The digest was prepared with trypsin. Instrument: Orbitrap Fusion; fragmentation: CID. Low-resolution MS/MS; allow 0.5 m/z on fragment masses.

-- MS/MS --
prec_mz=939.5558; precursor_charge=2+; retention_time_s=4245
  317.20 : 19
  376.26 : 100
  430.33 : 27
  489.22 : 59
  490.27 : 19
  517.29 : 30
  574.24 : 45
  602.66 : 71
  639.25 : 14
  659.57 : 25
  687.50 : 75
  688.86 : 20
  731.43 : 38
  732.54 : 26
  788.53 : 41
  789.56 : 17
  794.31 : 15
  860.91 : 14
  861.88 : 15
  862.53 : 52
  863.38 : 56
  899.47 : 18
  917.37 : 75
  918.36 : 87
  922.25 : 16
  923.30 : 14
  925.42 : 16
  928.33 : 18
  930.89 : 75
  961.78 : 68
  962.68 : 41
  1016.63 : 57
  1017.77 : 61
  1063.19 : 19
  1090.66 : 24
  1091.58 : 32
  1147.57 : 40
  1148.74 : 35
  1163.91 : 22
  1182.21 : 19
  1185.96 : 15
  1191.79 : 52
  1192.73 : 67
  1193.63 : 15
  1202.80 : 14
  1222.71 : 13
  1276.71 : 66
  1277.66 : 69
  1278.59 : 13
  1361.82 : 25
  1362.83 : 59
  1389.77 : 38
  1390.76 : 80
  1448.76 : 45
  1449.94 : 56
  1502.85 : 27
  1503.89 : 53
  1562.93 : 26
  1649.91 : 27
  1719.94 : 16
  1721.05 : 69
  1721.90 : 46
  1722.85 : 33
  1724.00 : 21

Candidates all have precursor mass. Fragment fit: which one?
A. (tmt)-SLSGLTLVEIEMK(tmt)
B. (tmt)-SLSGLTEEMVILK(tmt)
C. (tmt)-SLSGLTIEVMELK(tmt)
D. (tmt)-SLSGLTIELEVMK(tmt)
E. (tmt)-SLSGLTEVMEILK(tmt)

Answer: E, (tmt)-SLSGLTEVMEILK(tmt). How many b and y ions match? 13 for A, 18 for B, 14 for C, 13 for D and 22 for E.

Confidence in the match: very strong, 99%
Peak annotations: b1 = 317.20, y1 = 376.26, b2 = 430.33, y2 or a3 = 489.22, b3 = 517.29, b4 = 574.24, y3 = 602.66, a5 = 659.57, b5 = 687.50, y4 = 731.43, b6 = 788.53, b6 isotope = 789.56, y5 = 862.53, b7-H2O = 899.47, b7 = 917.37, parent-H2O++ = 930.89, y6 = 961.78, y6 isotope = 962.68, b8 = 1016.63, y7 = 1090.66, b9 = 1147.57, b9 isotope = 1148.74, y8 = 1191.79, b10 = 1276.71, y10 = 1361.82, b11 = 1389.77, y11 = 1448.76, b12 = 1502.85